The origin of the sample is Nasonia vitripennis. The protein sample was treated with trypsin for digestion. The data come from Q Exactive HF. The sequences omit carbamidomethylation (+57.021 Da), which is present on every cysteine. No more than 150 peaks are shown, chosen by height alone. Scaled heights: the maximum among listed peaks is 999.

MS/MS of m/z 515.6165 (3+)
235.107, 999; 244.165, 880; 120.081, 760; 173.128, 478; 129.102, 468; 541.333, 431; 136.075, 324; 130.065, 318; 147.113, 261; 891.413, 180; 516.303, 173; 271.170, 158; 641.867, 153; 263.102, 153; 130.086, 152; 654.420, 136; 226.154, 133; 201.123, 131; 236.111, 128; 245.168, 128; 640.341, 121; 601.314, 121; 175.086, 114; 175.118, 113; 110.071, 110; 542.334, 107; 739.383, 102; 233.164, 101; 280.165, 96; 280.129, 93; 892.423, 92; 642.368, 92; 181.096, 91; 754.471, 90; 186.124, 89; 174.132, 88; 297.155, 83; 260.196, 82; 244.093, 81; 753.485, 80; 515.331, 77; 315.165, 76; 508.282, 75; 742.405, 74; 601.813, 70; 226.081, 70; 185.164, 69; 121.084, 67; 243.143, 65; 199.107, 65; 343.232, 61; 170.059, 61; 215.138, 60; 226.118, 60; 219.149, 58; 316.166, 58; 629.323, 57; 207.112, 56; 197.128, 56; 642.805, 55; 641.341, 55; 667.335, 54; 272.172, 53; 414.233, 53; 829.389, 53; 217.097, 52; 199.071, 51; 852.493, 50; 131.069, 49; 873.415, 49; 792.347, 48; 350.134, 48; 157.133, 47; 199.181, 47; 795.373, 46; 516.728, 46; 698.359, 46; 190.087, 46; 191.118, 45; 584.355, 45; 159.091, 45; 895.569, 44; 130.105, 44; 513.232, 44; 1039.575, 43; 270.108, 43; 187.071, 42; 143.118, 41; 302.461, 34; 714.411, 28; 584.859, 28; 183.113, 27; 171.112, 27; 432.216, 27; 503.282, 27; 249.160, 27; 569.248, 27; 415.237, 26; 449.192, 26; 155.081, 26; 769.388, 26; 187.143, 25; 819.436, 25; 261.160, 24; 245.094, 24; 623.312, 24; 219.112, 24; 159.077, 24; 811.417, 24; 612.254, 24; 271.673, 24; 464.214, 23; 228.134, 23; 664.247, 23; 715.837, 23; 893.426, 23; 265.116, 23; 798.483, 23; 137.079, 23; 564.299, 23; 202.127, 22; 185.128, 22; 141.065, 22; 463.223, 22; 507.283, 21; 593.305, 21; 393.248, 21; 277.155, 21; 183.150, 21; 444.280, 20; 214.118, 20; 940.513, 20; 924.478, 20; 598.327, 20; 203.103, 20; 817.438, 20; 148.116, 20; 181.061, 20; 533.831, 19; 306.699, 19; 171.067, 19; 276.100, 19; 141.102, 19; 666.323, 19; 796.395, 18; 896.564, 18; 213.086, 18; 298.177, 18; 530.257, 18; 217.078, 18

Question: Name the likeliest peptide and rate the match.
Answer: DFDTANKVLPTVPK
Estimated probability: 0.99

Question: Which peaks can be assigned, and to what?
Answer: 120.081 Imm-F; 121.084 Imm-F isotope; 129.102 y1-H2O+; 130.086 y1-NH3+; 130.105 y1-H2O+ isotope; 147.113 y1+; 148.116 y1+ isotope; 171.112 int PT-CO; 173.128 int TV-CO; 174.132 int TV-CO isotope; 181.096 int PT-H2O; 183.113 int TV-H2O; 197.128 int VP; 199.107 int PT; 201.123 int TV; 202.127 int TV isotope; 226.154 y2-H2O+; 235.107 a2+; 236.111 a2+ isotope; 243.143 int NK; 244.165 y2+; 245.168 y2+ isotope; 263.102 b2+; 271.170 y5++; 271.673 y5++ isotope; 280.165 int PTV-H2O; 298.177 int PTV; 343.232 y3+; 350.134 a3+; 444.280 y4+; 533.831 y10++; 541.333 y5+; 542.334 y5+ isotope; 584.355 y11++; 584.859 y11++ isotope; 641.867 y12++; 642.368 y12++ isotope; 654.420 y6+; 664.247 b6+; 753.485 y7+; 792.347 b7+; 873.415 b8-H2O+; 891.413 b8+; 892.423 b8+ isotope; 893.426 b8+ 2nd isotope

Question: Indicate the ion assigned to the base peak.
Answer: The ion a2+ accounts for m/z 235.107: the first 2 residues (DF), charge 1+, minus CO.